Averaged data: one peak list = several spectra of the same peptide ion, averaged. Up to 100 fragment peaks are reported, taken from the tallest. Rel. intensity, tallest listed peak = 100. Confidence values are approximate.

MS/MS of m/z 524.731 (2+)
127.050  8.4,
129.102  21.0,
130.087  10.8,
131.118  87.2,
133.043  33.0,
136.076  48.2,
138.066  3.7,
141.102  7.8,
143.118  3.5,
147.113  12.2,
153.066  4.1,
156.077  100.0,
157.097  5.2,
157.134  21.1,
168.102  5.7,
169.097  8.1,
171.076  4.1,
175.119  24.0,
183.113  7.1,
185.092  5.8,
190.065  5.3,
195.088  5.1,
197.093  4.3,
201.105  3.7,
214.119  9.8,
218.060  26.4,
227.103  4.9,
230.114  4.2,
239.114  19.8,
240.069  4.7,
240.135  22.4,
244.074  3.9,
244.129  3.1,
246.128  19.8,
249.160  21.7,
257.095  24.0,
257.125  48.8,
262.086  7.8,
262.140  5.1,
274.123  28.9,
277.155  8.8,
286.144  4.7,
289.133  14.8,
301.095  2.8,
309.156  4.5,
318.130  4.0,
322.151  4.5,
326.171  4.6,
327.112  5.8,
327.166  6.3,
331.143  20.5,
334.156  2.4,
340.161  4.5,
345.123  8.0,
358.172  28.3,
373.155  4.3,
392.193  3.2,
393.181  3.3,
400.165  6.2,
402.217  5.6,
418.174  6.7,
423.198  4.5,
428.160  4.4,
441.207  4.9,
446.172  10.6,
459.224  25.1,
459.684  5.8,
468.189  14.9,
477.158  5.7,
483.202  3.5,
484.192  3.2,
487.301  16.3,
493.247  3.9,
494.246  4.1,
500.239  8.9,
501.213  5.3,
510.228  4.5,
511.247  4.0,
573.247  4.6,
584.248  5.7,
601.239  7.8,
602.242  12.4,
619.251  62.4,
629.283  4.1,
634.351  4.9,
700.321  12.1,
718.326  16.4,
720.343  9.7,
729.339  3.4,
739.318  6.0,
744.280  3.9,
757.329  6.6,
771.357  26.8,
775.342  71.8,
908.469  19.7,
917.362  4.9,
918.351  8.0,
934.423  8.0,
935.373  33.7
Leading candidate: IC[+57.0215]GVC[+57.0215]TTTH
ID confidence: near certain
PTMs: carbamidomethylation on C2 and carbamidomethylation on C5 | Elemental formula: C41H69N13O15S2 | Intensity explained: 49% | Bond coverage: 8 of 8 | Protein match: Hydrogenase-2 large chain (hybC, P0ACE0) | Organism: Escherichia coli
Marked peaks:
156.08 y1
257.13 y2
358.17 y3
459.22 y4
230.11 y4++
619.25 y5
718.33 y6
775.34 y7
935.37 y8
468.19 y8++
274.12 b2
331.14 b3
138.07 y1-H2O
239.11 y2-H2O
340.16 y3-H2O
441.21 y4-H2O
601.24 y5-H2O
757.33 y7-H2O
917.36 y8-H2O
246.13 a2
129.10 internal-GV-CO
157.10 internal-GV
190.07 internal-C[+57.0215]G-CO
218.06 internal-C[+57.0215]G
244.07 internal-C[+57.0215]T-H2O
262.09 internal-C[+57.0215]T
418.17 internal-GVC[+57.0215]T
477.16 internal-C[+57.0215]GVC[+57.0215]
133.04 C(cam) immonium

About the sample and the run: In terms of species, the sample is from Escherichia coli. Precursor fragmentation: HCD.